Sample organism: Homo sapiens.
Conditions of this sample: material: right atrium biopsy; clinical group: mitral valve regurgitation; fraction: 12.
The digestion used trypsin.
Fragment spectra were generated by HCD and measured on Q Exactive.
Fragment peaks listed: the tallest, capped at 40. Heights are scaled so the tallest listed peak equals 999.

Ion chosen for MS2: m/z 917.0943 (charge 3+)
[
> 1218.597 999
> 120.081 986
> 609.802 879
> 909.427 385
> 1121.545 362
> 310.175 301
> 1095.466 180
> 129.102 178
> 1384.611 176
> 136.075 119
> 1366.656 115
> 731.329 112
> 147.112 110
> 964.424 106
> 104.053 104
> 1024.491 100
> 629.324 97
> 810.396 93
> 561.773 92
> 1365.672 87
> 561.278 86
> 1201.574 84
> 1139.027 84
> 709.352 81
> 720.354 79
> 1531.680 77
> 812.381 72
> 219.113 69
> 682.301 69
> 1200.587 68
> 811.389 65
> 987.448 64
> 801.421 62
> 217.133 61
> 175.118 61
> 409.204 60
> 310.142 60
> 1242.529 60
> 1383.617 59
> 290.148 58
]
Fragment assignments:
- 147.112: y1
- 310.175: y2
- 709.352: y6
- 810.396: y7
- 1024.491: y9
- 1121.545: y10
- 561.278: y10++
- 1218.597: y11
- 609.802: y11++
- 1365.672: y12
- 720.354: b6
- 964.424: b8
- 1095.466: b9
- 1242.529: b10
- 1384.611: b12
- 1531.680: b13
- 129.102: y1-H2O
- 1200.587: y11-H2O
- 1201.574: y11-NH3
- 219.113: int(FA)
- 290.148: int(FAA)
- 310.142: int(PPD)
- 409.204: int(PPDV)
- 104.053: immonium M
- 120.081: immonium F
- 136.075: immonium Y
First choice: FSKEEVDQ(deam)MFAAFPPDVTGNLDYK - 95%
Chemical formula: C125H181N27O41S; Cleavages seen: 12 of 23; From protein: Myosin regulatory light chain 2, ventricular/cardiac muscle isoform (MYL2, P10916); Protein positions: 130-153